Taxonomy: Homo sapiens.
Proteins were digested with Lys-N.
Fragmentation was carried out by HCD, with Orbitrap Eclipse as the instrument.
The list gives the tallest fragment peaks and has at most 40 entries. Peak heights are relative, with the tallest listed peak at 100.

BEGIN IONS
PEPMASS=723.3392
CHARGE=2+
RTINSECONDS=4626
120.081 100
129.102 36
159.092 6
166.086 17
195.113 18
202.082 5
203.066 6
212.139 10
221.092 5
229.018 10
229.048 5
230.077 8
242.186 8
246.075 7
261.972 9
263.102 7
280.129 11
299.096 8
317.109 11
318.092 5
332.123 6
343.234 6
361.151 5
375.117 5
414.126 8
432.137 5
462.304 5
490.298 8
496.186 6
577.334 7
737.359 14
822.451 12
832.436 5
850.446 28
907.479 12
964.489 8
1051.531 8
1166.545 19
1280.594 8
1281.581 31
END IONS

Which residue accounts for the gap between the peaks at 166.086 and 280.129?
Observed difference: 114.043. Matching residue: asparagine (N). Residue mass: 114.043.

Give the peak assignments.
166.086 -> y1 | 280.129 -> y2 | 242.186 -> b2 | 343.234 -> b3 | 490.298 -> b4 | 577.334 -> b5 | 737.359 -> b6 | 850.446 -> b7 | 907.479 -> b8 | 964.489 -> b9 | 1051.531 -> b10 | 1166.545 -> b11 | 1280.594 -> b12 | 263.102 -> y2-NH3 | 832.436 -> b7-H2O | 462.304 -> a4 | 822.451 -> a7 | 202.082 -> int(GGS) | 203.066 -> int(SD) | 230.077 -> int(DN) | 299.096 -> int(SDN-H2O) | 317.109 -> int(SDN) | 361.151 -> int(SC(cam)L) | 496.186 -> int(TFSC(cam)) | 120.081 -> Imm-F

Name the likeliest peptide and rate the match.
KLTFSC(cam)LGGSDNF
P(correct): 99%

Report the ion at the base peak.
What appears at m/z 120.081 is Imm-F, namely the immonium ion of phenylalanine.

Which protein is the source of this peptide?
Prostaglandin E synthase 3 (PTGES3, Q15185), residues 35 to 47.